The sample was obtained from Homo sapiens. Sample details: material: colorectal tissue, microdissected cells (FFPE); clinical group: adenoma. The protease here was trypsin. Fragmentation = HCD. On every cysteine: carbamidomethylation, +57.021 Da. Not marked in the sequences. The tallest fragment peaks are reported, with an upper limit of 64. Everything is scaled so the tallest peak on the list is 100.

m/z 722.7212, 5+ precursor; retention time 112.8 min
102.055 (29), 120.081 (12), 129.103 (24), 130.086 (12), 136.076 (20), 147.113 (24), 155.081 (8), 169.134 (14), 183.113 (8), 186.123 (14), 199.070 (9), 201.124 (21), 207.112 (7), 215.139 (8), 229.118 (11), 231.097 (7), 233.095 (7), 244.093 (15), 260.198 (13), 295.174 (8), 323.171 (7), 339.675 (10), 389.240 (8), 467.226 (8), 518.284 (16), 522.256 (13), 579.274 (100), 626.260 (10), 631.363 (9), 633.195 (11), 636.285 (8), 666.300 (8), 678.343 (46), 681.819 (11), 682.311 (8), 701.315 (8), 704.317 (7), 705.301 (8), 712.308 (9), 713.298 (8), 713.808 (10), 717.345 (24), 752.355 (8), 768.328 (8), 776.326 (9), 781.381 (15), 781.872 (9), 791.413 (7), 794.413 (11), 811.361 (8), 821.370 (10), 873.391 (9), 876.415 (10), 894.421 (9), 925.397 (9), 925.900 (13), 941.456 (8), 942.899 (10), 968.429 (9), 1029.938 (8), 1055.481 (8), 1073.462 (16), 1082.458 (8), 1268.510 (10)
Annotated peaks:
147.113	y1 +K
522.256	y5
579.274	y6 +G
678.343	y7 +V
339.675	y7^2
791.413	y8 +L
942.899	y17^2
1029.938	y19^2 +SS
1073.462	y20^2 +S
229.118	b2 +DL
752.355	b7
968.429	b9 +SE
1082.458	b10 +N
129.103	y1-18
130.086	y1-17
821.370	b8-18
626.260	b12-17^2
811.361	b16-17^2
201.124	a2
467.226	internal LHSE
102.055	imm. E
Putative peptide: DLLHSEGSENEGPVSSSSSDCRETEELVGSNSSK
Confidence in the match: strong
Chemical formula: C142H229N43O65S | Error: +1.1 ppm | Share of listed intensity explained: 47% | Backbone bonds with an ion: 12 of 33 | Source protein: Serine/threonine-protein phosphatase 4 regulatory subunit 2 (PPP4R2, Q9NY27) | Order not shown by the fragments: D1-L2, L3-G7, S8-E9, E11-V14, S18-E26, S30-S33